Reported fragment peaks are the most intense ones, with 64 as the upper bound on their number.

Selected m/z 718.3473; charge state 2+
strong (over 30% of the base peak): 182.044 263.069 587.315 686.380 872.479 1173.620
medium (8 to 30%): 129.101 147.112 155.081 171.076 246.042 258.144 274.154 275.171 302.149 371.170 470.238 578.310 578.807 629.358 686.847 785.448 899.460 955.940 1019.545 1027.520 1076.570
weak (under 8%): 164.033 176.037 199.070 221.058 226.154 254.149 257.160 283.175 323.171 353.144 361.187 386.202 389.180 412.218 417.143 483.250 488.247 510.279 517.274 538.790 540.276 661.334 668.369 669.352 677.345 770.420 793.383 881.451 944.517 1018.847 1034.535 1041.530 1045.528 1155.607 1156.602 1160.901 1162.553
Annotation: 147.112 [y1], 275.171 [y2], 629.358 [y5], 686.380 [y6], 785.448 [y7], 872.479 [y8], 1019.545 [y9], 510.279 [y9^2], 1076.570 [y10], 538.790 [y10^2], 1173.620 [y11], 587.315 [y11^2], 263.069 [b2], 417.143 [b4], 129.101 [y1-18], 257.160 [y2-18], 258.144 [y2-17], 386.202 [y3-18], 668.369 [y6-18], 669.352 [y6-17], 1155.607 [y11-18], 1156.602 [y11-17], 578.310 [y11-18^2], 199.070 [b2-64], 353.144 [b4-64], 155.081 [int(PG)], 226.154 [int(PK)], 254.149 [int(VGP)], 283.175 [int(GPK)], 302.149 [int(PGF)], 389.180 [int(PGFS)], 412.218 [int(GPKE)], 488.247 [int(PGFSV)], 578.807 [y11-18^2 M+1]
Proposed sequence: DM(+15.99)PGFSVGPKEQK
ID confidence: confident
Not ruled out: none found
Modified residues: oxidation on M2
Chemical formula: C62H98N16O21S
Precursor error: -0.9 ppm
Explained intensity: 70%
Backbone bonds with an ion: 9 of 12
Organism: Flavobacterium johnsoniae
Order not shown by the fragments: D1-M2, P9-E11

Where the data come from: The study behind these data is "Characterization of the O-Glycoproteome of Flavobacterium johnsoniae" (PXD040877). The sample was taken from Flavobacterium johnsoniae UW101. Sample conditions: strain: UW101; extract: SDS-PAGE gel bands, trypsin digest. Protein digestion was performed with trypsin. Spectra from Orbitrap Fusion Lumos.